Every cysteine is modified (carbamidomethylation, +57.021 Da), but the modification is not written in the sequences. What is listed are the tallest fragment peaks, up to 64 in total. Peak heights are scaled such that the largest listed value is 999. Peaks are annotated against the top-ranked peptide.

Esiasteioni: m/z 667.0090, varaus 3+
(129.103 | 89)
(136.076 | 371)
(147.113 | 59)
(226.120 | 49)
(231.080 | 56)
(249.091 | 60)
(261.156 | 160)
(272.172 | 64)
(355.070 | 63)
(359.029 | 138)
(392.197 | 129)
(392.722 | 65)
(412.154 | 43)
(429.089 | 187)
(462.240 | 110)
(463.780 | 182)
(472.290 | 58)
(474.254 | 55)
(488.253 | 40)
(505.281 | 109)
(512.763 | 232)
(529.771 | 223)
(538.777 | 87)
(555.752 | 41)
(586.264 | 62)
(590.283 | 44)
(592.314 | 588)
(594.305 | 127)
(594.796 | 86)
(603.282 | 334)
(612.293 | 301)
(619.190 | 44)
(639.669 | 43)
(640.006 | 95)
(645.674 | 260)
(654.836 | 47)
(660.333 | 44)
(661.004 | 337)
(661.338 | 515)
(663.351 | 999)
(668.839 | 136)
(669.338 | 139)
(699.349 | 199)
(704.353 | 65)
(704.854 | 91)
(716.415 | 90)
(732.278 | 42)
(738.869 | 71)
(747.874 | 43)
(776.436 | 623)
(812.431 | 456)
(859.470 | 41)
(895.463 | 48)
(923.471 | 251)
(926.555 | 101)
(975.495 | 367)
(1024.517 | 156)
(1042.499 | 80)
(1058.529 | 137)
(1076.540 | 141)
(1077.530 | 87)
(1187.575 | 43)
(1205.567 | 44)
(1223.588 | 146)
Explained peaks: 147.113 (y1 +K); 261.156 (y2 +N); 392.197 (y3 +M); 505.281 (y4 +L); 592.314 (y5 +S); 663.351 (y6 +A); 776.436 (y7 +L); 923.471 (y8 +M[Oxidation]); 462.240 (y8++); 1024.517 (y9 +T); 512.763 (y9++); 1187.575 (y10 +Y); 586.264 (b5); 699.349 (b6 +I); 812.431 (b7 +I); 975.495 (b8 +Y); 488.253 (b8++); 1076.540 (b9 +T); 538.777 (b9++); 1223.588 (b10 +M[Oxidation]); 612.293 (b10++); 668.839 (b11++ +L); 704.353 (b12++ +A); 747.874 (b13++ +S); 129.103 (y1-H2O); 859.470 (y8-CH4SO); 1058.529 (b9-H2O); 529.771 (b9-H2O++); 1205.567 (b10-H2O); 603.282 (b10-H2O++); 738.869 (b13-H2O++); 645.674 (precursor-CH4SO+++); 661.004 (precursor-H2O+++); 661.338 (precursor-NH3+++); 231.080 (internal TM[Oxidation]-H2O); 249.091 (internal TM[Oxidation]); 412.154 (internal YTM[Oxidation]); 136.076 (imm(Y)); 669.338 (b11++ isotope); 704.854 (b12++ isotope)
Top hit: YGVHEIIYTM[Oxidation]LASLMNK (confident, 99%)
Monoisotopic mass: 1997.9955 Da
Bonds covered: 12 of 16
Neutral mass: 1998.005 Da

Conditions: Species sampled: Homo sapiens. Proteins were proteolysed with trypsin. Frag. method: HCD.